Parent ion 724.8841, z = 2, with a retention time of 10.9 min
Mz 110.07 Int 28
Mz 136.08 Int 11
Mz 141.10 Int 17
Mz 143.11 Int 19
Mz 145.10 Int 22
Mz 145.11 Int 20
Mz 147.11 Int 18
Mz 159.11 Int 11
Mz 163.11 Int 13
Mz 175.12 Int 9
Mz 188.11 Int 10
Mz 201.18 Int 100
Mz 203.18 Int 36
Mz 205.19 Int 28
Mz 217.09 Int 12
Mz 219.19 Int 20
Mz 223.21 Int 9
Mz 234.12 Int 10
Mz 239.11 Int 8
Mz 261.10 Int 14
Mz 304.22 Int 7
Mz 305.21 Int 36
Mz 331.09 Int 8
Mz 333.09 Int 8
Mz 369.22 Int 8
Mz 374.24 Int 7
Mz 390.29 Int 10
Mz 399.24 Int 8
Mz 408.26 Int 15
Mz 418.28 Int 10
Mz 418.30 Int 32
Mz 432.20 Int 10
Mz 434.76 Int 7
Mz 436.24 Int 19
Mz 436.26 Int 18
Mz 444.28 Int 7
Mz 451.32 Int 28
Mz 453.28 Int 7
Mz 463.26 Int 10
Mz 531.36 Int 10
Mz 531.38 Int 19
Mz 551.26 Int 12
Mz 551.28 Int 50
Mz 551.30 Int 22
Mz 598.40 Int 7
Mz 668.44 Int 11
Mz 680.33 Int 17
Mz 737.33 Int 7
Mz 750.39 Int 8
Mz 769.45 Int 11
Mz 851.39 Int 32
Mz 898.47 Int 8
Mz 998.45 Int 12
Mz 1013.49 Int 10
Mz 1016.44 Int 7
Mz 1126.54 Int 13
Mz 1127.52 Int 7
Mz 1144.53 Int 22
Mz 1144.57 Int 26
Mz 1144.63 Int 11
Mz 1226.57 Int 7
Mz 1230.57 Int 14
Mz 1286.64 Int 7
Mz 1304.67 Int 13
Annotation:
  305.21 whole tag
  408.26 a1
  436.26 b1
  451.32 y1
  551.28 b2
  598.40 y2
  680.33 b3
  769.45 y4
  851.39 b5
  998.45 b6
Proposed sequence: [iTRAQ8plex]-MDEGNFK[iTRAQ8plex]
ID confidence: 0.90
Also possible: nothing close
Formula: C49[13C]14H101N15[15N]2O19S
Theoretical neutral mass: 1447.7591 Da
Backbone bonds with an ion: 5 of 6
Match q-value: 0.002
Protein match: Neural cell adhesion molecule 1 (Ncam1, A0A8I6ACD2)
Neutral mass: 1447.754 Da
Residues whose order the peaks leave open: G4-N5

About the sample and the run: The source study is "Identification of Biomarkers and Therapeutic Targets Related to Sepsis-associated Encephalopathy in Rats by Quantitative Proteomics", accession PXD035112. Species: Rattus norvegicus. Whole brains (3 pooled per tube) lysed in SDS buffer, reduced, alkylated, trypsin digested, iTRAQ 8-plex labelled, high-pH reversed-phase fractionated into 12 fractions, nano-LC C18 with data-dependent acquisition on a TripleTOF 5600. Sample details: strain: Sprague-Dawley; material: whole brain tissue; time: 24 h after surgery; mixed groups: cecal ligation and puncture sepsis and sham surgery. Enzyme: trypsin. Measured on TripleTOF 5600.